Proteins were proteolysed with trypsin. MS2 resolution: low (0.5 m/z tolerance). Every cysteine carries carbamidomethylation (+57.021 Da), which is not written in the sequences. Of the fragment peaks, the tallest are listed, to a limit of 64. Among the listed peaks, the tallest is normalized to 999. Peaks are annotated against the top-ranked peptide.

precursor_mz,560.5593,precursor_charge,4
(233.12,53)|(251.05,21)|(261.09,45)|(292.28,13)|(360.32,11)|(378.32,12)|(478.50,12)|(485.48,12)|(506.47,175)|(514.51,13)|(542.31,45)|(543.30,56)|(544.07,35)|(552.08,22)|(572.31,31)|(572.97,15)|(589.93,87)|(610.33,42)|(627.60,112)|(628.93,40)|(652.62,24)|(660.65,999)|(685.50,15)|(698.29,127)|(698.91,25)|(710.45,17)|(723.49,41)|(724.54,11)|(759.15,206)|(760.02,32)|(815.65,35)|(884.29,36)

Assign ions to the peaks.
572.31	y10^2
628.93	y11^2 +I
759.15	y13^2 +PY
506.47	y13^3
815.65	y14^2 +I
884.29	y15^2 +H
589.93	y15^3
660.65	y17^3 +VL
698.29	y18^3 +L
261.09	b2 +FL
610.33	b5 +VLH
723.49	b6 +I
233.12	a2
724.54	b6 isotope

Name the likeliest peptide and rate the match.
{"FLVLHIPYISSVDFGKFEK": "99%"}

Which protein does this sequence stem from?
Methionine import ATP-binding protein MetN 2 (metN2, Q99VG8), residues 308 to 326.

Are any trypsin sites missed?
The enzyme failed to cut after K16, giving a count of 1.

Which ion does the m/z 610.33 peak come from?
At m/z 610.33: b5, corresponding to the first 5 residues (FLVLH), charge 1+.

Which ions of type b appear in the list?
b2, b5 and b6.